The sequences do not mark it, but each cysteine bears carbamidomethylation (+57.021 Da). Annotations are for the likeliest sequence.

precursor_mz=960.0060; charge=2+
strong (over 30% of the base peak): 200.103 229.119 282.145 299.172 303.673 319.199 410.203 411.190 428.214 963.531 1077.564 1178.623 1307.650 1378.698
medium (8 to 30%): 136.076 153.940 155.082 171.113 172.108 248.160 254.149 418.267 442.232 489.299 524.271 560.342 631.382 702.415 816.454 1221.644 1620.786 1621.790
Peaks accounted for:
- y2, 248.160
- y3, 319.199
- y4, 418.267
- y5, 489.299
- y6, 560.342
- y7, 631.382
- y8, 702.415
- y9, 816.454
- y10, 963.531
- y11, 1077.564
- y12, 1178.623
- y13, 1307.650
- y14, 1378.698
- b2, 200.103
- b3, 299.172
- b4, 428.214
- b3-17, 282.145
- b4-18, 410.203
- b4-17, 411.190
- b5-17, 524.271
- a2, 172.108
- int AV, 171.113
- int VE, 229.119
Best candidate: QAVEIAETNFNAAAAVATK
P(correct): 90%
Modifications: none | Formula: C83H135N23O29 | Explained intensity: 81% | Bonds covered: 16 of 18 | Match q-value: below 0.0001 | Observed mass: 1917.997 Da | Order taken from the database: Q1-A2, T18-K19

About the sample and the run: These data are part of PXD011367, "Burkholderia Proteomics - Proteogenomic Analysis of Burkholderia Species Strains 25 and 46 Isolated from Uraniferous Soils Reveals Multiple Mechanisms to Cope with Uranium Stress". The sample was sourced from Burkholderia sp. H5.7(2011). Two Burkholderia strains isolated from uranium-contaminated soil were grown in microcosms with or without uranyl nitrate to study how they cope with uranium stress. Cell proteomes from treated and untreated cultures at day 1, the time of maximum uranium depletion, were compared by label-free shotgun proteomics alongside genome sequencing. Proteins were proteolysed with trypsin. The experiment used Q Exactive as its mass spectrometer.